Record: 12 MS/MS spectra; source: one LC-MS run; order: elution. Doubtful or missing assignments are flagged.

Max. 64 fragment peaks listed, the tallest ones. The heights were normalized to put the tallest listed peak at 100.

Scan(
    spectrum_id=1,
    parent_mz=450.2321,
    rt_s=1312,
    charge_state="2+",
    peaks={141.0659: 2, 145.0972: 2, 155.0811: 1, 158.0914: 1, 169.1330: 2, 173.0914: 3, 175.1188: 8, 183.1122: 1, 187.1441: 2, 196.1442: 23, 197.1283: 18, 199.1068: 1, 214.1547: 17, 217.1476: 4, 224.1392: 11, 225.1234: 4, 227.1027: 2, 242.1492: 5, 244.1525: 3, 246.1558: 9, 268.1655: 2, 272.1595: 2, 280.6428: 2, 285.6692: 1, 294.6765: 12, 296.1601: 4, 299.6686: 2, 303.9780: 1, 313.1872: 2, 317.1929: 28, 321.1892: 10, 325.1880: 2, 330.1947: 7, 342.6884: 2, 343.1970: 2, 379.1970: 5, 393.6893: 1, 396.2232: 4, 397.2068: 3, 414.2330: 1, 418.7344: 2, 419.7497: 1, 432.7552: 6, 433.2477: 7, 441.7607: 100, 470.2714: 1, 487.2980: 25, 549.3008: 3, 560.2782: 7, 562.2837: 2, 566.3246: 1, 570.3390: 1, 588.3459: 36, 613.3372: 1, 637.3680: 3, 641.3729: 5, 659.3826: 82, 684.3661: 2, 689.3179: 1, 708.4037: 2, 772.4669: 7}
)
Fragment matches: y1 175.1188 | y6 560.2782 | y6++ 280.6428 | y7 689.3179 | y8++ 393.6893 | y1-NH3 158.0914
Top hit: LPEPGGSSR
Chance of being right: 90%
Elemental formula: C37H62N12O14
Matched intensity: 4%
Bond coverage: 4 of 8

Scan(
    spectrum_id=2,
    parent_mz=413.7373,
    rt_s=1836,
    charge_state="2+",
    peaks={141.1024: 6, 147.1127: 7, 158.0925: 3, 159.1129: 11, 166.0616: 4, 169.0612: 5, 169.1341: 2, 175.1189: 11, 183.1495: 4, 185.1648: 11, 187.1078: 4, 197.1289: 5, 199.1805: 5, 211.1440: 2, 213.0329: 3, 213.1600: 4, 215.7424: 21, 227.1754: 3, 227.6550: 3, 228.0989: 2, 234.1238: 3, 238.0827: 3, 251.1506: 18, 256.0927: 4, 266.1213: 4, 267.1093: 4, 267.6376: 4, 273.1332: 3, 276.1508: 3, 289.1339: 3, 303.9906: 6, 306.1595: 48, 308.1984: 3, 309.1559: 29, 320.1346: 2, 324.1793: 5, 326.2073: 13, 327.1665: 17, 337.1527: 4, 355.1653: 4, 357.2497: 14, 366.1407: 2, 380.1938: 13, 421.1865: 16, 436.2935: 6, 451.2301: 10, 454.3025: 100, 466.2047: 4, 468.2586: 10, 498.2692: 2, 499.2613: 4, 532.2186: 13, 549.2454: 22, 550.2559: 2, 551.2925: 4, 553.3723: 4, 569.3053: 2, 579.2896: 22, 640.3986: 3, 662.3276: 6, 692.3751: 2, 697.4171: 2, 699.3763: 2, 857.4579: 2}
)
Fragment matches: y1 147.1127 | y3 357.2497 | y4 454.3025 | y4++ 227.6550 | y5 553.3723 | y6 640.3986 | y4-H2O 436.2935 | b2-H2O 169.0612 | b3-H2O 256.0927 | b4-H2O 355.1653 | int(PPL) 308.1984
Top hit: EGSVPPLK
Chance of being right: 99%
Elemental formula: C37H63N9O12
Matched intensity: 27%
Bond coverage: 5 of 7

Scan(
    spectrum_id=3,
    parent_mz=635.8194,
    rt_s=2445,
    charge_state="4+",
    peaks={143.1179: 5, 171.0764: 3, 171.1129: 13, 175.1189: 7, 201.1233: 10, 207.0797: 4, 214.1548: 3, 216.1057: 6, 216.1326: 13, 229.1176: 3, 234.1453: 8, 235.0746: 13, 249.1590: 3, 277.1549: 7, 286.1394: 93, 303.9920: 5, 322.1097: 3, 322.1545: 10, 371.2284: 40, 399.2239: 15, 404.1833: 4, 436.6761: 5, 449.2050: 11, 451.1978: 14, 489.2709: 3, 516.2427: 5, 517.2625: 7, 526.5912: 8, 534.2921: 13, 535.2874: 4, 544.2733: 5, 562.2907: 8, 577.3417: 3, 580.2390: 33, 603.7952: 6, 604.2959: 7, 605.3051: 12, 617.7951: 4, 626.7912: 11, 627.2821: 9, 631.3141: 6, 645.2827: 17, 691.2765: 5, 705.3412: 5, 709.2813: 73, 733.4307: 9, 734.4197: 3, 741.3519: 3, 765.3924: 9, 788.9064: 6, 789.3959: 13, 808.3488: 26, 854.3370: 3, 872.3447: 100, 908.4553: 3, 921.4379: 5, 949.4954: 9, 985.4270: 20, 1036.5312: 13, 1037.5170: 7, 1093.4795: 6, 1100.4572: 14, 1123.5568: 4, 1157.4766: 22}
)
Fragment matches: y1 175.1189 | y6 631.3141 | y12++ 605.3051 | y14++ 705.3412 | y16++ 789.3959 | y16+++ 526.5912 | b2 201.1233 | b8 765.3924 | y9-NH3 921.4379
Top hit: SLHAVEGAPTPAAEPSSGLHGAAEQR
Chance of being right: 90%
Elemental formula: C107H170N34O38
Matched intensity: 9%
Bond coverage: 7 of 25
Likely also present: LGDLYEEEM[+15.9949]R, charge 2, m/z 635.78; its peaks: b2 171.1129 | b3 286.1394 | y2 322.1545 | b4 399.2239 | y3 451.1978 | b5 562.2907 | y4 580.2390 | y5 709.2813 | y6 872.3447 | y7 985.4270 | y8 1100.4572 | y9 1157.4766

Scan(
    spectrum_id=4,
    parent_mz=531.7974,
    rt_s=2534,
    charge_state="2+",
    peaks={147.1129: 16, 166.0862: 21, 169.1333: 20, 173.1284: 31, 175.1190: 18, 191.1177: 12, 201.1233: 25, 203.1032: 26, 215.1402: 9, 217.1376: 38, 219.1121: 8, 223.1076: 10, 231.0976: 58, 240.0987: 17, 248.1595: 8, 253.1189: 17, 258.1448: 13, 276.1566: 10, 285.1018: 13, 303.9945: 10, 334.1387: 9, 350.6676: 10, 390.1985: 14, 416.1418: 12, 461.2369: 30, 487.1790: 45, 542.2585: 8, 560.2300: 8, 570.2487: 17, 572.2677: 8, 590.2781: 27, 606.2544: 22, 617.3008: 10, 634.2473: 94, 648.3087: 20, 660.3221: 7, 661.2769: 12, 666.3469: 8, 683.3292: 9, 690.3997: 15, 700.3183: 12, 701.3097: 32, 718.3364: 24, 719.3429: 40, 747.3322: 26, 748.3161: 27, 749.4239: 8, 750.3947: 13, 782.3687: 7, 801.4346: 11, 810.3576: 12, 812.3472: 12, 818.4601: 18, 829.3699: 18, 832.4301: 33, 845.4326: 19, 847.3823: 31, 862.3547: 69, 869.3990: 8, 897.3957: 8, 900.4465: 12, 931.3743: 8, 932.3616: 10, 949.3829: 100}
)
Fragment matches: y1 147.1129 | y2 248.1595 | y6 690.3997 | y7 818.4601 | y7-NH3 801.4346 | a2 217.1376
Top hit: IMQTVEITK
Chance of being right: 90%
Elemental formula: C46H83N11O15S
Matched intensity: 8%
Bond coverage: 4 of 8
Likely also present: HM[+15.9949]MAFIEQEANEK, charge 3, m/z 531.91; its peaks: y2 276.1566 | b2 285.1018 | y3 390.1985 | b3 416.1418 | y4 461.2369 | b4 487.1790 | y5 590.2781 | b5 634.2473 | y6 718.3364 | b6 747.3322 | y7 847.3823

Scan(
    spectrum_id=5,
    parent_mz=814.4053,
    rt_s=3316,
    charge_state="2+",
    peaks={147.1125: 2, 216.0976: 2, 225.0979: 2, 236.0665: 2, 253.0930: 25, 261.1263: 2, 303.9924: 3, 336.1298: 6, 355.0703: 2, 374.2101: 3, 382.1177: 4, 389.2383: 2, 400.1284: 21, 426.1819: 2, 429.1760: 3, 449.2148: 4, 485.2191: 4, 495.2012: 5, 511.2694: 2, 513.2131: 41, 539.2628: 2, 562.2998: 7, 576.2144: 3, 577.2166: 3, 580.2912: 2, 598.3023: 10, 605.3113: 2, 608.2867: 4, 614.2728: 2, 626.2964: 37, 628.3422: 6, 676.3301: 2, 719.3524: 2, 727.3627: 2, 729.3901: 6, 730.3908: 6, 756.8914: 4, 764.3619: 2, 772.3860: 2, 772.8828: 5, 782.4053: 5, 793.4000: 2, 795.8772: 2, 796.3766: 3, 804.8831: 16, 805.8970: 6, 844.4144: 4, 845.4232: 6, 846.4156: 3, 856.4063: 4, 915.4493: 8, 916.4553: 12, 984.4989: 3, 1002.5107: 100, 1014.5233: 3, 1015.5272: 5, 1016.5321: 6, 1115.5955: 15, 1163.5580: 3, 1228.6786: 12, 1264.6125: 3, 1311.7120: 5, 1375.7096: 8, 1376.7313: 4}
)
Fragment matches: y1 147.1125 | y3 389.2383 | y5 605.3113 | y6 719.3524 | y9 1002.5107 | y10 1115.5955 | y11 1228.6786 | y12 1375.7096 | y13++ 756.8914 | b2 253.0930 | b3 400.1284 | b4 513.2131 | b5 626.2964 | y9-H2O 984.4989 | y12-CH4SO 1311.7120 | b3-CH4SO 336.1298 | b3-H2O 382.1177 | b4-CH4SO 449.2148 | b4-H2O 495.2012 | b5-CH4SO 562.2998 | b5-H2O 608.2867 | a2 225.0979 | a4 485.2191 | a5 598.3023 | prec-CH4SO++ 782.4053 | prec-NH3++ 805.8970 | int(M[+15.9949]L) 261.1263 | int(M[+15.9949]LI) 374.2101 | int(HM[+15.9949]LI) 511.2694
Top hit: DHM[+15.9949]LIPVSNSELEK
Chance of being right: 99%
Elemental formula: C69H114N18O25S
Matched intensity: 71%
Bond coverage: 9 of 13
Likely also present: QSFTM[+15.9949]VADTPENLR, charge 2, m/z 812.89; its peaks: b2 216.0976 | y5 628.3422 | y6 729.3901 | y7 844.4144 | y8 915.4493 | y9 1014.5233

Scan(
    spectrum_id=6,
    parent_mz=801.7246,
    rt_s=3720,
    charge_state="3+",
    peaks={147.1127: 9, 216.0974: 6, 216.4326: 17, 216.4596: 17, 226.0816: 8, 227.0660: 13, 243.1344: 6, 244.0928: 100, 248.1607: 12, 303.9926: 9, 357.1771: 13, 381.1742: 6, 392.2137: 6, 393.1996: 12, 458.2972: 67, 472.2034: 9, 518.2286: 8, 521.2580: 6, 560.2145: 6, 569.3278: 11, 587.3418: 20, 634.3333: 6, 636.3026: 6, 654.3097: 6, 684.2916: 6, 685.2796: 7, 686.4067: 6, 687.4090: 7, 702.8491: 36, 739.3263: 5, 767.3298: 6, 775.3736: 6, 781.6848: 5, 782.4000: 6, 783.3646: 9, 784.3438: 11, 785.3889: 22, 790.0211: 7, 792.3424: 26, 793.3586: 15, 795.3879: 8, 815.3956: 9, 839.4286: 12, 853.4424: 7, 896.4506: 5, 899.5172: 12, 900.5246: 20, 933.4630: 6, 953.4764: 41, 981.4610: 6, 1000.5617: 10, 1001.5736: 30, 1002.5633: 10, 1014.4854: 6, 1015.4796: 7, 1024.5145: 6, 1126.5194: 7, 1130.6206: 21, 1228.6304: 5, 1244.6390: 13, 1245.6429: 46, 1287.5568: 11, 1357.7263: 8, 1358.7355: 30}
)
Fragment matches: y8 785.3889 | y8++ 393.1996 | y10 953.4764 | y11 1024.5145 | y14++ 654.3097 | y15++ 702.8491 | b5 518.2286 | b8 815.3956 | b7-H2O 684.2916 | b10-H2O 981.4610
Top hit: AAEM[+15.9949]VPSLPSPPADAPAPASNPSGR
Chance of being right: 90%
Elemental formula: C102H163N29O36S
Matched intensity: 17%
Bond coverage: 7 of 24

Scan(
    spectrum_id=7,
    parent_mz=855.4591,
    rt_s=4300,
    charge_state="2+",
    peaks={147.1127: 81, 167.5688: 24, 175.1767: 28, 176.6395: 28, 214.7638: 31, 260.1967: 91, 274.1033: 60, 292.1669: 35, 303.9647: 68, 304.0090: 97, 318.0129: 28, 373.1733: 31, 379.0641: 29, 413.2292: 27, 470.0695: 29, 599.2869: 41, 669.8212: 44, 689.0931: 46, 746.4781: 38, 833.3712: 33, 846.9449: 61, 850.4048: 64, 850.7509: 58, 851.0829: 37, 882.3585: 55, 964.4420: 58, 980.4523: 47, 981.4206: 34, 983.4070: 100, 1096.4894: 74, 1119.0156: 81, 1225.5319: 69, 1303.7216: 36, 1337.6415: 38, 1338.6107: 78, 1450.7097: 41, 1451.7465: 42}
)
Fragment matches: y1 147.1127 | y2 260.1967 | y6 746.4781 | y11 1303.7216 | b2 292.1669 | b7 850.4048 | b8 964.4420 | b11 1337.6415 | b12 1450.7097 | b7-NH3 833.3712 | prec-NH3++ 846.9449
Top hit: KYDNETVNPYLIIK
Chance of being right: 99%
Elemental formula: C79H124N18O24
Matched intensity: 31%
Bond coverage: 7 of 13

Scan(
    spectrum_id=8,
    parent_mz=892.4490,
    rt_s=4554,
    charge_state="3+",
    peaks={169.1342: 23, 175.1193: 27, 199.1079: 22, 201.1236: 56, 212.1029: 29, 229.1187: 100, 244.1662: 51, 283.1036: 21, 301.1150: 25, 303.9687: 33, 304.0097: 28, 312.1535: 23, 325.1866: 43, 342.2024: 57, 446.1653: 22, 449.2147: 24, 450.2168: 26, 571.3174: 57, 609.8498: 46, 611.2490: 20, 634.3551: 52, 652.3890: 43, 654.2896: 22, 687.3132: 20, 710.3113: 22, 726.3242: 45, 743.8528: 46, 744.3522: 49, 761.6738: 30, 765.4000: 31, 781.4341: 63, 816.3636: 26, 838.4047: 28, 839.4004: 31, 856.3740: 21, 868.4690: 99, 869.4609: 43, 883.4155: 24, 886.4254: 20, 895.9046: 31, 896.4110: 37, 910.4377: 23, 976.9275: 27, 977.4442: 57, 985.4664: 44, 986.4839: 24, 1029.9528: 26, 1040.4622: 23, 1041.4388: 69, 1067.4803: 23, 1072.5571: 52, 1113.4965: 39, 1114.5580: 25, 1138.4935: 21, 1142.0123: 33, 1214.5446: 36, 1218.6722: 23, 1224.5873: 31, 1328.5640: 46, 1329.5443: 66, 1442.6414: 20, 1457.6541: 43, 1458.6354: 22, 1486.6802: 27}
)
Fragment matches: y1 175.1193 | y6 652.3890 | y7 781.4341 | y11++ 609.8498 | y19++ 1072.5571 | b2 229.1187 | b13 1457.6541 | b3-H2O 312.1535 | a2 201.1236 | int(PLN) 325.1866
Top hit: EVTSDPSRTPEEEPLNLEGLVAHR
Chance of being right: 90%
Elemental formula: C113H183N33O42
Matched intensity: 21%
Bond coverage: 6 of 23

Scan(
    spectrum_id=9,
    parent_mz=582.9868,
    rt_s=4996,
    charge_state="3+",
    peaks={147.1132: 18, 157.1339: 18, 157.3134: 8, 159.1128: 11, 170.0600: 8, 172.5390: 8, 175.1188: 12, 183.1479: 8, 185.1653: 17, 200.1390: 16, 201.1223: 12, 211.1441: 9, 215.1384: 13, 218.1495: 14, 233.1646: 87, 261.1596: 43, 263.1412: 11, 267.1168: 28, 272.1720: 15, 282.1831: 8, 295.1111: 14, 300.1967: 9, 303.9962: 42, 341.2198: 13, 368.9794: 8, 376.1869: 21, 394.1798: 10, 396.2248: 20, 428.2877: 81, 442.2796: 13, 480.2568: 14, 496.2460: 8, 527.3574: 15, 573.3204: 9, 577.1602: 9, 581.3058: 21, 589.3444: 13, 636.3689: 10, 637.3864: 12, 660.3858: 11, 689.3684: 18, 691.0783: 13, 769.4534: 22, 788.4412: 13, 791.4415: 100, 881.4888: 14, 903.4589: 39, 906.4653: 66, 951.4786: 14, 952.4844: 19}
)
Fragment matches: y1 147.1132 | y2 218.1495 | y4 428.2877 | y5 527.3574 | y7 769.4534 | b2 295.1111 | b3 394.1798 | y2-H2O 200.1390 | y2-NH3 201.1223 | b6-H2O 689.3684 | a2 267.1168 | int(PLA) 282.1831
Top hit: MYVLTVAAENQVPLAK
Chance of being right: 90%
Elemental formula: C79H131N19O23S
Matched intensity: 25%
Bond coverage: 7 of 15
Likely also present: FLDPITGTFR, charge 2, m/z 583.81; its peaks: y1 175.1188 | b2 261.1596 | b3 376.1869 | y4 480.2568 | y5 581.3058 | y7 791.4415 | y8 906.4653

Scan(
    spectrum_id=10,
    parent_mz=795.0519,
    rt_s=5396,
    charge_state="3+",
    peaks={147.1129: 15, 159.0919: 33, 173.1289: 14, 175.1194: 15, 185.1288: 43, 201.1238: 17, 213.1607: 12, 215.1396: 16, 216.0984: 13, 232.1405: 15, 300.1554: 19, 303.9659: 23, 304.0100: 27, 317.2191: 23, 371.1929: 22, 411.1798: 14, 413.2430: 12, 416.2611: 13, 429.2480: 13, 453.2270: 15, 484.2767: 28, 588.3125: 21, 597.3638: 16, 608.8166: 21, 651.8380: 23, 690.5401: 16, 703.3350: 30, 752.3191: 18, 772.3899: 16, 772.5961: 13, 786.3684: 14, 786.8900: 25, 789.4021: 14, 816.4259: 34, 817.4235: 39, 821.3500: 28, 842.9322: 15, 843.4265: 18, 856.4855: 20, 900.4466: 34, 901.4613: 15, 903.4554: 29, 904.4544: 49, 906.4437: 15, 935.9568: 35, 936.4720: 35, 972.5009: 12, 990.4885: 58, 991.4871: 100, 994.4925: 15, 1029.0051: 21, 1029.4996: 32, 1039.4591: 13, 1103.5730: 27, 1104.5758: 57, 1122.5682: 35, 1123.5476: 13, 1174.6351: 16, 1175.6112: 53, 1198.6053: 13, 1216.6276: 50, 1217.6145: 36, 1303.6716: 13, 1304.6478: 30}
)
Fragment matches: y1 147.1129 | y12 1216.6276 | y12++ 608.8166 | y16++ 816.4259 | y22++ 1123.5476 | b7 752.3191 | b10 1039.4591 | y2-NH3 201.1238 | y12-H2O 1198.6053 | b8-H2O 821.3500 | b8-H2O++ 411.1798
Top hit: HEAEEGVSLSQPSMDGVLDAIAK
Chance of being right: 50%
Other contenders: EDM[+15.9949]TLNQRFQLSNSGPNSSLK at M+1 (confidence 15%)
More than one sequence is compatible with the scan.
Likely also present: LAVEALSSLDGDLAGR, charge 2, m/z 793.92; its peaks: y1 175.1194 | b2 185.1288 | y2 232.1405 | b4 413.2430 | y4 416.2611 | b5 484.2767 | y6 588.3125 | b6 597.3638 | y7 703.3350 | y9 903.4554 | y10 990.4885 | y11 1103.5730

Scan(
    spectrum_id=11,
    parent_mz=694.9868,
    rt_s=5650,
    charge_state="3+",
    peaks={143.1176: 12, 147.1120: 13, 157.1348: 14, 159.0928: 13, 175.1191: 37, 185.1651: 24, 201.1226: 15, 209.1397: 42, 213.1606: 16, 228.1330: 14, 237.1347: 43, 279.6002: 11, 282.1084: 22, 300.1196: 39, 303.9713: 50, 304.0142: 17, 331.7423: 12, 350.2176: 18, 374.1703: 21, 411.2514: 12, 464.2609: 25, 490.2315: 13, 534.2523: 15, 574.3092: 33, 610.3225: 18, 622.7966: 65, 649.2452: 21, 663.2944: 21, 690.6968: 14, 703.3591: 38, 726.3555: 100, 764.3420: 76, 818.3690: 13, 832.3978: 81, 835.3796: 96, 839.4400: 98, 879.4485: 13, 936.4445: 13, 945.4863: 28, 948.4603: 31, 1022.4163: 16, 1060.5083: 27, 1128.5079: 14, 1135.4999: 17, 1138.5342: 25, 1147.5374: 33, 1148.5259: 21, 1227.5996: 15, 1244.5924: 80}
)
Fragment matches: y1 175.1191 | y4 534.2523 | y5 663.2944 | y6 764.3420 | y7 835.3796 | y8 948.4603 | b5 649.2452 | int(PFE) 374.1703 | immonium W 159.0928
Top hit: WC[+57.0215]SNTPFELIATEETER
Chance of being right: 99%
Elemental formula: C90H135N23O32S
Matched intensity: 22%
Bond coverage: 7 of 16

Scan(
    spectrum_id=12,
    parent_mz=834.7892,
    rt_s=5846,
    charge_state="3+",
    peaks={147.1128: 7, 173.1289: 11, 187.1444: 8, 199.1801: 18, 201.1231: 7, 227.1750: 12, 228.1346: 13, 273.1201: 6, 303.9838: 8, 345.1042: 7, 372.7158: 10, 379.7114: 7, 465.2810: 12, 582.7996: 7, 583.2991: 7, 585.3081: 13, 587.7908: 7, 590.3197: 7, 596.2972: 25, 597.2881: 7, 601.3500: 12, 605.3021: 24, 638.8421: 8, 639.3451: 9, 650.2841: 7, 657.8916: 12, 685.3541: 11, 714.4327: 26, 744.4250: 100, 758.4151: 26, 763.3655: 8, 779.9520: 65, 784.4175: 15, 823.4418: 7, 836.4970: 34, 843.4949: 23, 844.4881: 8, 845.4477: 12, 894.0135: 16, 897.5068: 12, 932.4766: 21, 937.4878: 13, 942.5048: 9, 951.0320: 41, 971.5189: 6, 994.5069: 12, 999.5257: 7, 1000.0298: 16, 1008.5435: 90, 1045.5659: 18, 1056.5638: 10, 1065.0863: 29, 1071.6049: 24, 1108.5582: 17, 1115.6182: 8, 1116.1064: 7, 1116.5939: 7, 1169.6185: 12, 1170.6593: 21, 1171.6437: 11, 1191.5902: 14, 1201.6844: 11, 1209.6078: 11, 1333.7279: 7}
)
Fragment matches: y1 147.1128 | y8 744.4250 | y8++ 372.7158 | y9 843.4949 | y11 1071.6049 | y13 1333.7279 | b2 228.1346 | b7 685.3541 | b8 784.4175 | b9 897.5068 | b12 1169.6185 | y2-NH3 201.1231 | y22-NH3++ 1065.0863 | int(SNA) 273.1201
Top hit: VQETGGIVISNAYVDLVPASAISAK
Chance of being right: 90%
Elemental formula: C111H184N28O37
Matched intensity: 26%
Bond coverage: 9 of 24

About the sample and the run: This one is from Bos taurus. Sample conditions: material: hypothalamic arcuate nucleus. The protease used was trypsin. MS instrument: Q Exactive HF | fragmentation: HCD.